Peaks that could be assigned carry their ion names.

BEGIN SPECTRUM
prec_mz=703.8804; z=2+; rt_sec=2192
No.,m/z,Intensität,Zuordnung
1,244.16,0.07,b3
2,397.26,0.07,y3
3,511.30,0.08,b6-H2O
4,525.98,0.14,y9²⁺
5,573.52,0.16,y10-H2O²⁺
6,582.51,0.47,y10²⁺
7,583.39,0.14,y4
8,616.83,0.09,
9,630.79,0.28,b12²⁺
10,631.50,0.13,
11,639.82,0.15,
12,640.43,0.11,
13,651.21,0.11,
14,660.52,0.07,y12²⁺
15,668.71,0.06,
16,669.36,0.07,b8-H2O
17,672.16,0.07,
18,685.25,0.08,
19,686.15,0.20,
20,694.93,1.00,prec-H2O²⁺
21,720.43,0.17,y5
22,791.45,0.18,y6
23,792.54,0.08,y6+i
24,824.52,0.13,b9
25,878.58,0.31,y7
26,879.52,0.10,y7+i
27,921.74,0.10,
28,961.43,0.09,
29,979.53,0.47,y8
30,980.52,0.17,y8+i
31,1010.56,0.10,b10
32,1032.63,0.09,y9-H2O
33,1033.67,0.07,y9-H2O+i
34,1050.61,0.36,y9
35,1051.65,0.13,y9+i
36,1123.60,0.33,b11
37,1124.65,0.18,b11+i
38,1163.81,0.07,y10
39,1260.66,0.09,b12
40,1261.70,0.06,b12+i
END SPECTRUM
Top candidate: SGVIATSAHWLHK
Estimated confidence: 50%
Other possibilities: SGVIATSAHWIHK (prob. 50%)
These differ only by I and L, which have the same mass.

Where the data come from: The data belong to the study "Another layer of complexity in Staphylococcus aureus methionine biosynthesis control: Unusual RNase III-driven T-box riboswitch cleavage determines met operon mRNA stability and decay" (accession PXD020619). Species: Staphylococcus aureus subsp. aureus str. Newman. Sample conditions: strain: Newman; material: cells; medium: chemically defined medium without methionine; treatment: methionine addition after methionine deprivation; dose: 10 mM methionine; time: 240 min after methionine addition; method: Orbitrap Elite, label-free. Proteins were digested with trypsin. MS2 fragmentation method: CID. Fragment masses are of low resolution, good to about 0.5 m/z.